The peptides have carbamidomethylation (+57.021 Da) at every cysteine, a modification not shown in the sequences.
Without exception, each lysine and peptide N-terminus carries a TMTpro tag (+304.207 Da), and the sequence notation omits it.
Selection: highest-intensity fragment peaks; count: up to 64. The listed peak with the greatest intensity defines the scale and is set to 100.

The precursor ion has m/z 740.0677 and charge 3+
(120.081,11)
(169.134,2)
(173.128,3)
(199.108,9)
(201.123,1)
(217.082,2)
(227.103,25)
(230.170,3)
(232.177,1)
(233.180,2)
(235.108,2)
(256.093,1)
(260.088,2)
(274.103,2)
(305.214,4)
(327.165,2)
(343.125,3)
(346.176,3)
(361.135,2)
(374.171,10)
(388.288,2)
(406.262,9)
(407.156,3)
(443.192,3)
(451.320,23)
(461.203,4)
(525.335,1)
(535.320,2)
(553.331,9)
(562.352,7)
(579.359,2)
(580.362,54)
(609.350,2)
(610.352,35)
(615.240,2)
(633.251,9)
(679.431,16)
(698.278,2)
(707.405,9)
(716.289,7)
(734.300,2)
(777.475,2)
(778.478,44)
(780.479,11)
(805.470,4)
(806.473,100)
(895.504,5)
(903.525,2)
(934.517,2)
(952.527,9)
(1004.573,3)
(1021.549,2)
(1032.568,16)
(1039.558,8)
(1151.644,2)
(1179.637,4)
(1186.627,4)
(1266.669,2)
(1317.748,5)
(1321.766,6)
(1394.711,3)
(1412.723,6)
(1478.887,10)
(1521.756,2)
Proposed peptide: TFGPVPEFSGDTVEK
Match confidence: 99%
Modifications: only the fixed ones; Molecular formula: C89[13C]14H158N18[15N]4O31; Error: -0.1 ppm; Intensity explained: 88%; Backbone bonds with an ion: 14 of 14; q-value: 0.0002; Organism: Rattus norvegicus; Precursor neutral mass: 2217.181 Da; Residues the ladder does not order: none
Peak annotations: 451.320 [y(1)], 580.362 [y(2)], 679.431 [y(3)], 780.479 [y(4)], 895.504 [y(5)], 952.527 [y(6)], 1039.558 [y(7)], 1186.627 [y(8)], 1412.723 [y(10)], 406.262 [b(1)], 553.331 [b(2)], 610.352 [b(3)], 707.405 [b(4)], 806.473 [b(5)], 903.525 [b(6)], 1032.568 [b(7)], 1179.637 [b(8)], 1266.669 [b(9)], 562.352 [y(2)-H2O], 934.517 [y(6)-H2O], 1021.549 [y(7)-H2O], 1394.711 [y(10)-H2O], 535.320 [b(2)-H2O], 1521.756 [b(12)-H2O], 525.335 [a(2)], 778.478 [a(5)], 1004.573 [a(7)], 1151.644 [a(8)], 173.128 [internal TV-CO], 199.108 [internal PE-CO], 201.123 [internal TV], 217.082 [internal DT], 227.103 [internal PE], 235.108 [internal FS], 256.093 [internal GDT-H2O], 260.088 [internal SGD], 274.103 [internal GDT], 361.135 [internal SGDT], 374.171 [internal PEF], 407.156 [internal FSGD], 461.203 [internal PEFS], 633.251 [internal PEFSGD], 120.081 [Imm-F], 305.214 [cleaved tag]

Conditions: The specimen is from Rattus norvegicus. Experimental condition: material: hippocampus; time: aged (70 weeks old at start); tmt mix: ethanol gavage and water gavage rats; fraction: 1. Digest: trypsin. The experiment used Q Exactive HF as its mass spectrometer.